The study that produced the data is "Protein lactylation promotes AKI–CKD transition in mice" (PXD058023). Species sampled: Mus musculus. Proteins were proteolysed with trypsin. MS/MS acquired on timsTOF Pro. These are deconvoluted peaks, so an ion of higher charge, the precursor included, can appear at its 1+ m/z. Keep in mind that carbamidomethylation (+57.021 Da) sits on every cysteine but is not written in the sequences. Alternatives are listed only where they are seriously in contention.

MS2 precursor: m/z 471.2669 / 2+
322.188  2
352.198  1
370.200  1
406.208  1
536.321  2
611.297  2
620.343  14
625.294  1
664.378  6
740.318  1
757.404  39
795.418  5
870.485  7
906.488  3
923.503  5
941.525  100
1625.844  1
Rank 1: ALHK[hydroxyisobutyryl]QMK [highly likely]
PTMs: hydroxyisobutyrylation on K4
Chemical formula: C41H72N12O11S
Calculated monoisotopic mass: 940.5164 Da
Matched intensity: 93%
Bonds covered: 6 of 6
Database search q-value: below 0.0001
Observed mass: 940.519 Da
Fragment annotation:
322.188  2 "b3"
352.198  1 "unknown"
370.200  1 "unknown"
406.208  1 "y3"
536.321  2 "b4"
611.297  2 "int. HK[hydroxyisobutyryl]QM"
620.343  14 "y4"
625.294  1 "unknown"
664.378  6 "b5"
740.318  1 "unknown"
757.404  39 "y5"
795.418  5 "b6"
870.485  7 "y6"
906.488  3 "unknown"
923.503  5 "unknown"
941.525  100 "parent"
1625.844  1 "unknown"